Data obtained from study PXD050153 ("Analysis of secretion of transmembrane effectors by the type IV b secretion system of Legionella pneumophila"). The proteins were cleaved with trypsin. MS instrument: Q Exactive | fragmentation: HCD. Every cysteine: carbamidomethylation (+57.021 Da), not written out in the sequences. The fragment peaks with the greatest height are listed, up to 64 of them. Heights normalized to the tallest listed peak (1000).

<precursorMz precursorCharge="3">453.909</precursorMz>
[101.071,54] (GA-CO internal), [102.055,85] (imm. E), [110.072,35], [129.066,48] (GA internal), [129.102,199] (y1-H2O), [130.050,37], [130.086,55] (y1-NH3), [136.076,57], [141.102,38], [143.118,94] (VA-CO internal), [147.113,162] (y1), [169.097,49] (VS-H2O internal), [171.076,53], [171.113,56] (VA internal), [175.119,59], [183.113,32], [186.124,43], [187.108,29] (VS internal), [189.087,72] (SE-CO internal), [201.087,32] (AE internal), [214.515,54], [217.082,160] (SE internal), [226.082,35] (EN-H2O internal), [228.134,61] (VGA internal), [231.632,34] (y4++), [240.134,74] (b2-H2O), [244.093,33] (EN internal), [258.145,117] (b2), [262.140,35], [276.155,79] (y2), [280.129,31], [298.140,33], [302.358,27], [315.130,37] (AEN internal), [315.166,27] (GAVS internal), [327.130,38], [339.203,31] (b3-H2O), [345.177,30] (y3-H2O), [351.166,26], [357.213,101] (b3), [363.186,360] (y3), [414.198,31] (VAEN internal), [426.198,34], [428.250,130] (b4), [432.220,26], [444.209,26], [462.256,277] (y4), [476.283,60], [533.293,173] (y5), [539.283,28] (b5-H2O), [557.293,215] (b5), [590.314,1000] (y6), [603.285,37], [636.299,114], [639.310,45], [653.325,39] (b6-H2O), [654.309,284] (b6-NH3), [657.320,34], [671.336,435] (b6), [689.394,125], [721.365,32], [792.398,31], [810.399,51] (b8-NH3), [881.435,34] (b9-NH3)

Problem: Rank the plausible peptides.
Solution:
1) KEVAENVGAVSEK [near certain]

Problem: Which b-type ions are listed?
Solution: b2, b3, b4, b5 and b6.

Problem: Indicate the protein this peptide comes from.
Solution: MCE family protein (I8Y58_001054, A0AAN5KQ56), residues 149 to 161 (not unique: other genes encoding it, 4).

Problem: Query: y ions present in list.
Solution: y1, y2, y3, y4, y5 and y6.